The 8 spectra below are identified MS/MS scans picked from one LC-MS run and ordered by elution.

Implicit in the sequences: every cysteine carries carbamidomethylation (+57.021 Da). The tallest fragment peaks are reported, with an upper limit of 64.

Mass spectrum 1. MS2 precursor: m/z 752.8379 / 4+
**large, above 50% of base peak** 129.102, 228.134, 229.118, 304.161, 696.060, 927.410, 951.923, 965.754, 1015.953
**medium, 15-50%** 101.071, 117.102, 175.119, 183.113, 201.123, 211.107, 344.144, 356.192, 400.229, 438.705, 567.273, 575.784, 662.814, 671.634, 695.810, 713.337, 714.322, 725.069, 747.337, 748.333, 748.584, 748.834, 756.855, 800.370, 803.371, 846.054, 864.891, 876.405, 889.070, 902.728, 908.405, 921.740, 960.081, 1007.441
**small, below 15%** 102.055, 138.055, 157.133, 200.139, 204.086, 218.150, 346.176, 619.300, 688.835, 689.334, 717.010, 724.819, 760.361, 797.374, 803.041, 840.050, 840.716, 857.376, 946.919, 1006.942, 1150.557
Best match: LDDEEEEKKEEEEKDKEGEEKEER - very high
Measured neutral mass: 3007.322 Da
Fragment matches:
| m/z | ion |
|---|---|
| 927.410 | y22 3+ |
| 965.754 | y23 3+ |
| 696.060 | y22 4+ 13C |
| 229.118 | b2 |
| 304.161 | y2 |
| 201.123 | a2 |
| 748.584 | p-NH3 4+ |
| 748.834 | p-NH3 4+ 13C |
| 748.333 | p-H2O 4+ |
| 211.107 | b2-H2O |
| 175.119 | y1 |
| 344.144 | b3 |
| 846.054 | y20 3+ |
| 803.371 | y19 3+ 13C |
| 876.405 | y7 |
| 695.810 | y22 4+ |
| 567.273 | y9 2+ |
| 438.705 | y7 2+ |
| 889.070 | y21 3+ |
| 946.919 | y15 2+ |
| 689.334 | y11 2+ 13C |
| 688.835 | y11 2+ |
| 102.055 | E immonium |
| 717.010 | y17 3+ |
| 803.041 | y19 3+ |

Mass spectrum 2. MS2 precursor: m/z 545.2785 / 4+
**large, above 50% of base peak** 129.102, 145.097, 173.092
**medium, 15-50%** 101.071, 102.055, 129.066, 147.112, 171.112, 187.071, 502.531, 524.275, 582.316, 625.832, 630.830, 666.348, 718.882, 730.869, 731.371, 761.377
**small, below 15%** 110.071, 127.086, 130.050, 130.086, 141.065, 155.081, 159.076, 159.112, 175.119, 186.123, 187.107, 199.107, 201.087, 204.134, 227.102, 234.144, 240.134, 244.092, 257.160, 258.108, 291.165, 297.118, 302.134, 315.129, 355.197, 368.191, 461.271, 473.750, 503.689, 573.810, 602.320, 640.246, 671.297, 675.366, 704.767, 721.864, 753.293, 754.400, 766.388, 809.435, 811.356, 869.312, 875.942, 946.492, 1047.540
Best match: LGAGEGGEASVSPEKTSTTSKGK - high
Measured neutral mass: 2177.085 Da
Fragment matches:
| m/z | ion |
|---|---|
| 129.102 | y1-H2O |
| 625.832 | y12 2+ |
| 582.316 | y11 2+ |
| 102.055 | E immonium |
| 147.112 | y1 |
| 171.112 | b2 |
| 718.882 | y14 2+ |
| 187.107 | y2-NH3 |
| 204.134 | y2 |
| 809.435 | y8 |
| 754.400 | y15 2+ |
| 675.366 | y13 2+ |
| 130.086 | y1-NH3 |
| 811.356 | b10-H2O |
| 244.092 | internal GEG |
| 875.942 | y18 2+ |
| 186.123 | y2-H2O |
| 315.129 | internal GAGE |
| 671.297 | b8 |
| 355.197 | internal PEK |
| 258.108 | internal AGE |

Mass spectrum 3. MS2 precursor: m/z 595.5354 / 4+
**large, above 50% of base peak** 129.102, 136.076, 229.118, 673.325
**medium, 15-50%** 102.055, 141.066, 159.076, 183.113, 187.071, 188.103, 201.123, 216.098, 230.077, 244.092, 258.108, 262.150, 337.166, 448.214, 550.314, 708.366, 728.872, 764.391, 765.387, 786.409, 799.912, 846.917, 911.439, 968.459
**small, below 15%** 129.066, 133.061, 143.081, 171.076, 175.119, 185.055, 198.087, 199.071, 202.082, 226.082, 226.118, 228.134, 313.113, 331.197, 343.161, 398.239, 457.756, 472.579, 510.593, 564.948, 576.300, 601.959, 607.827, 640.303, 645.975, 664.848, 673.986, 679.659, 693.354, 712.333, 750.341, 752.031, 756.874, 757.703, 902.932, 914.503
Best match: LDNTNEYNSNDGKKLPQGESR - very high
Measured neutral mass: 2378.112 Da
Fragment matches:
| m/z | ion |
|---|---|
| 673.325 | y6 |
| 136.076 | Y immonium |
| 229.118 | b2 |
| 201.123 | a2 |
| 187.071 | internal GE |
| 216.098 | y4-NH3 2+ |
| 337.166 | y6 2+ |
| 765.387 | y14 2+ |
| 846.917 | y15 2+ |
| 262.150 | y2 |
| 159.076 | internal GE-CO |
| 708.366 | y13 2+ |
| 550.314 | y10 2+ |
| 102.055 | E immonium |
| 230.077 | internal DN |
| 786.409 | y7 |
| 911.439 | y16 2+ |
| 448.214 | y4 |
| 244.092 | internal NE |
| 968.459 | y17 2+ |
| 564.948 | y15 3+ |
| 510.593 | y14 3+ |
| 607.827 | y11 2+ |
| 914.503 | y8 |
| 664.848 | y12 2+ |
| 756.874 | y14-NH3 2+ |
| 226.082 | internal NE-H2O |
| 175.119 | y1 |
| 343.161 | b3 |
| 645.975 | y17 3+ |
| 601.959 | b16 3+ |
| 202.082 | internal NS |
| 472.579 | y13 3+ |
| 679.659 | y18 3+ |
| 226.118 | internal PQ |
| 457.756 | y8 2+ |
| 902.932 | y16-NH3 2+ |

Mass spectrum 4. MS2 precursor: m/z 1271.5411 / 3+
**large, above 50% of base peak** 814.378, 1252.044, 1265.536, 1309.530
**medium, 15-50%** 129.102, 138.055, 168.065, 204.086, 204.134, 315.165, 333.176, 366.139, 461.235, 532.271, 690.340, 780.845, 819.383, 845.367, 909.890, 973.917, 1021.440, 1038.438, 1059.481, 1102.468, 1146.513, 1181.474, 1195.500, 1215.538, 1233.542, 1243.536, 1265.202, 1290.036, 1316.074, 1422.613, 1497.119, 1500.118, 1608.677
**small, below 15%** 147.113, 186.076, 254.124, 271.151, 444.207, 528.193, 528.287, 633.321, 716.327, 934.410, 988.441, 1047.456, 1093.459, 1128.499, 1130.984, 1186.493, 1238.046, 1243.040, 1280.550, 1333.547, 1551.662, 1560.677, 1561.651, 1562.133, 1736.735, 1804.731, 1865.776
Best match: NRKEGGGDSSASSPTEEEQEQGEIGACSDEGTAQEGK with an M+1 precursor - high
Measured neutral mass: 3811.601 Da (M+1 peak)
Fragment matches:
| m/z | ion |
|---|---|
| 1309.530 | y13 |
| 1265.536 | p-NH3 3+ |
| 814.378 | b8 |
| 1252.044 | b24 2+ |
| 1195.500 | b23 2+ |
| 690.340 | y7 |
| 1102.468 | b21 2+ |
| 204.134 | y2 |
| 819.383 | y8 |
| 1181.474 | y11 |
| 1038.438 | b20 2+ |
| 333.176 | y3 |
| 1265.202 | p-H2O 3+ |
| 1233.542 | b13 |
| 1290.036 | y24 2+ |
| 1422.613 | y14 |
| 532.271 | y5 |
| 909.890 | b18 2+ |
| 1021.440 | y10 |
| 1608.677 | y16 |
| 461.235 | y4 |
| 780.845 | b16 2+ |
| 845.367 | b17 2+ |
| 1243.536 | b24-NH3 2+ |
| 973.917 | b19 2+ |
| 1059.481 | b11 |
| 1316.074 | b26 2+ |
| 1497.119 | b29 2+ |
| 1215.538 | b13-H2O |
| 1146.513 | b12 |
| 129.102 | y1-H2O |
| 315.165 | y3-H2O |
| 528.287 | b4 |
| 271.151 | b2 |
| 934.410 | y9 |
| 1333.547 | y25 2+ |
| 147.113 | y1 |
| 1093.459 | b21-H2O 2+ |
| 1736.735 | y17 |
| 1130.984 | b22 2+ |
| 1186.493 | b23-H2O 2+ |
| 1280.550 | b25 2+ |
| 1243.040 | b24-H2O 2+ |
| 444.207 | y4-NH3 |
| 633.321 | y6 |
| 988.441 | b10 |
| 1865.776 | y18 |
| 1128.499 | b12-H2O |
| 254.124 | b2-NH3 |
| 716.327 | b15 2+ |
| 1560.677 | b16 |
| 1551.662 | y15 |
| 1804.731 | b35 2+ |

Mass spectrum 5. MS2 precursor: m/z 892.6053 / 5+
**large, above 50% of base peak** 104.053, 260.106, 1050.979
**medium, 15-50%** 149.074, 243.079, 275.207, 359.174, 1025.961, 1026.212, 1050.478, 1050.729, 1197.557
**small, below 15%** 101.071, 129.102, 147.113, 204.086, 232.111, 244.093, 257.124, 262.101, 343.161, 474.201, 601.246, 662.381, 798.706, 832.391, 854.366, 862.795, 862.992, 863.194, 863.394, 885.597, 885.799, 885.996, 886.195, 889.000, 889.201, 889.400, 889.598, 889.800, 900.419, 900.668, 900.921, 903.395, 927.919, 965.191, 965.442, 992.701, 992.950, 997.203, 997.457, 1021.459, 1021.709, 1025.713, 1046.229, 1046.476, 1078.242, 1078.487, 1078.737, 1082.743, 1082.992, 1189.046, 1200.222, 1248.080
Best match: MQVDQEEPHVEEQQQQTPAENKAESEEMETSQAGSKDKK with an M+1 precursor - high
Measured neutral mass: 4457.990 Da (M+1 peak)
Fragment matches:
| m/z | ion |
|---|---|
| 260.106 | b2 |
| 104.053 | M immonium |
| 1197.557 | y22 2+ |
| 243.079 | b2-NH3 |
| 275.207 | y2 |
| 359.174 | b3 |
| 798.706 | y22 3+ |
| 889.598 | p-NH3 5+ 13C3 |
| 889.201 | p-NH3 5+ 13C |
| 889.400 | p-NH3 5+ 13C2 |
| 101.071 | Q immonium |
| 1248.080 | y23 2+ |
| 129.102 | y1-H2O |
| 147.113 | y1 |
| 854.366 | b14 2+ |
| 889.000 | p-NH3 5+ |
| 927.919 | y17 2+ |
| 232.111 | a2 |
| 474.201 | b4 |
| 1200.222 | y32 3+ |
| 257.124 | internal QQ |
| 832.391 | y23 3+ |
| 662.381 | y6 |
| 1189.046 | y22-NH3 2+ |
| 343.161 | internal QVD |
| 244.093 | internal DQ |

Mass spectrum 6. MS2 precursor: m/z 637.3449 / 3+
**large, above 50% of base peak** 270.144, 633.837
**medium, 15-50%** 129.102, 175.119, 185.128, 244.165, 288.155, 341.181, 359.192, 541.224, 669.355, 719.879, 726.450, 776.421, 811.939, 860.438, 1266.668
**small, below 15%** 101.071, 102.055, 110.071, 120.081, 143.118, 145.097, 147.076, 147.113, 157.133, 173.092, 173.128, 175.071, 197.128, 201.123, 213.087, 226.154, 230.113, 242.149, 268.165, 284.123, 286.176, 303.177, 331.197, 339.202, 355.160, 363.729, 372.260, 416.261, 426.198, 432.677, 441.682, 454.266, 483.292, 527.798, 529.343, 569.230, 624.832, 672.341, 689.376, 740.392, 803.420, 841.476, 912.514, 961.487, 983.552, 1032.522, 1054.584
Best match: SSIALTAPDAAADPKEKPK - very high
Measured neutral mass: 1909.013 Da
Fragment matches:
| m/z | ion |
|---|---|
| 633.837 | y12 2+ |
| 270.144 | b3-H2O |
| 719.879 | y14 2+ |
| 726.450 | y6 |
| 669.355 | y13 2+ |
| 288.155 | b3 |
| 359.192 | b4 |
| 244.165 | y2 |
| 776.421 | y15 2+ |
| 129.102 | y1-H2O |
| 185.128 | internal IA |
| 1266.668 | y12 |
| 811.939 | y16 2+ |
| 541.224 | internal PDAAAD |
| 341.181 | b4-H2O |
| 213.087 | internal PD |
| 147.113 | y1 |
| 157.133 | internal IA-CO |
| 268.165 | internal ALT-H2O |
| 175.071 | b2 |
| 284.123 | internal APD |
| 483.292 | y4-H2O |
| 803.420 | y16-NH3 2+ |
| 355.160 | internal APDA |
| 912.514 | y8 |
| 527.798 | y10 2+ |
| 286.176 | internal ALT |
| 226.154 | y2-H2O |
| 624.832 | y12-H2O 2+ |
| 102.055 | E immonium |
| 983.552 | y9 |
| 201.123 | internal SI |
| 147.076 | a2 |
| 1054.584 | y10 |
| 841.476 | y7 |
| 173.092 | internal TA |
| 331.197 | a4 |
| 363.729 | y6 2+ |
| 242.149 | y4-H2O 2+ |
| 173.128 | internal SI-CO |
| 145.097 | internal TA-CO |
| 426.198 | internal PDAAA |
| 372.260 | y3 |
| 454.266 | b5-H2O |

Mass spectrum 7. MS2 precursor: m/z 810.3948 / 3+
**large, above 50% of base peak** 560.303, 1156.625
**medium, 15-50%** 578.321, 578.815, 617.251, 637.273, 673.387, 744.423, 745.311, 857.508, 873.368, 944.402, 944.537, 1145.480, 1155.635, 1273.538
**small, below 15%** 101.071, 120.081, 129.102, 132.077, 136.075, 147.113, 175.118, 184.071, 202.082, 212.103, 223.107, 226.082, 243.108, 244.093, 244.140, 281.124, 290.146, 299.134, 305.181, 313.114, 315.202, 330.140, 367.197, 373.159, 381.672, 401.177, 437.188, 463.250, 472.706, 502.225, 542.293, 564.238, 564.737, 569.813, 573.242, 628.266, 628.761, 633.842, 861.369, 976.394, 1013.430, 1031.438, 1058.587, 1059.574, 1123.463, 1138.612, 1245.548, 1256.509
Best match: SREEDQQASNQPNSIALPGTSAK with an M+1 precursor - high
Measured neutral mass: 2428.163 Da (M+1 peak)
Fragment matches:
| m/z | ion |
|---|---|
| 560.303 | y6 |
| 744.423 | y8 |
| 1273.538 | b11 |
| 1155.635 | y12 |
| 637.273 | b11 2+ |
| 944.402 | b8 |
| 873.368 | b7 |
| 673.387 | y7 |
| 1145.480 | b10 |
| 617.251 | b5 |
| 857.508 | y9 |
| 944.537 | y10 |
| 745.311 | b6 |
| 578.321 | y12 2+ |
| 101.071 | Q immonium |
| 1031.438 | b9 |
| 212.103 | internal PN |
| 243.108 | internal NQ |
| 202.082 | internal SN |
| 628.761 | b11-NH3 2+ |
| 129.102 | y1-H2O |
| 437.188 | b7 2+ |
| 299.134 | internal PNS |
| 1245.548 | a11 |
| 472.706 | b8 2+ |
| 281.124 | internal PNS-H2O |
| 330.140 | internal SNQ |
| 1138.612 | y12-NH3 |
| 502.225 | b4 |
| 147.113 | y1 |
| 305.181 | y3 |
| 373.159 | b6 2+ |
| 569.813 | y12-NH3 2+ |
| 401.177 | internal QASN |
| 184.071 | internal SN-H2O |
| 573.242 | b10 2+ |
| 628.266 | b11-H2O 2+ |
| 564.737 | b10-H2O 2+ 13C |
| 633.842 | y13-NH3 2+ |
| 542.293 | y6-H2O |
| 244.140 | b2 |
| 1256.509 | b11-NH3 |
| 1058.587 | y11 |
| 463.250 | y5 |
| 1013.430 | b9-H2O |
| 564.238 | b10-H2O 2+ |
| 244.093 | internal DQ |

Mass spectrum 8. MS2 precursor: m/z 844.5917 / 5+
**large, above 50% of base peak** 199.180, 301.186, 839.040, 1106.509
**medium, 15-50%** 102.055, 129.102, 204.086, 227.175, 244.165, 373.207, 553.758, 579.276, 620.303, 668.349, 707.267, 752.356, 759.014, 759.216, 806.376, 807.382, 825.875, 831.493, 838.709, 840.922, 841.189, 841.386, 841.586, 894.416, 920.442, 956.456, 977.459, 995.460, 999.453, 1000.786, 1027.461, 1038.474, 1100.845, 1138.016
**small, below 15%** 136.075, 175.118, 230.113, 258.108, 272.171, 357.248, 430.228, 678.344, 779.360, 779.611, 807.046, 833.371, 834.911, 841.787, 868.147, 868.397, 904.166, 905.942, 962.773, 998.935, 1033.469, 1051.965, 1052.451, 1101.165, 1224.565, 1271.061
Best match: ILEDHGSPAGEIDDEDKDKDETETVKQTQTSEVYDGPK - high
Measured neutral mass: 4217.922 Da
Fragment matches:
| m/z | ion |
|---|---|
| 301.186 | y3 |
| 199.180 | a2 |
| 1106.509 | b11 |
| 995.460 | y9 |
| 841.386 | p-NH3 5+ 13C |
| 129.102 | y1-H2O |
| 553.758 | b11 2+ |
| 1000.786 | y26 3+ |
| 752.356 | b7 |
| 244.165 | y2 |
| 807.382 | y7 |
| 894.416 | y8 |
| 227.175 | b2 |
| 1038.474 | y27 3+ |
| 840.922 | y15 2+ |
| 841.586 | p-NH3 5+ 13C2 |
| 102.055 | E immonium |
| 920.442 | b9 |
| 977.459 | b10 |
| 579.276 | y5 |
| 841.189 | p-NH3 5+ |
| 841.787 | p-NH3 5+ 13C3 |
| 230.113 | internal QT |
| 258.108 | internal AGE |
| 136.075 | Y immonium |
| 1224.565 | y11 |
| 678.344 | y6 |

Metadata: Source species: Homo sapiens. Recorded for this sample: method: strong cation exchange fractionation; extract: strong cation exchange peptide fraction; fraction: SCX fraction 4. Peptides were produced with trypsin as the protease. Peptide fragmentation: HCD.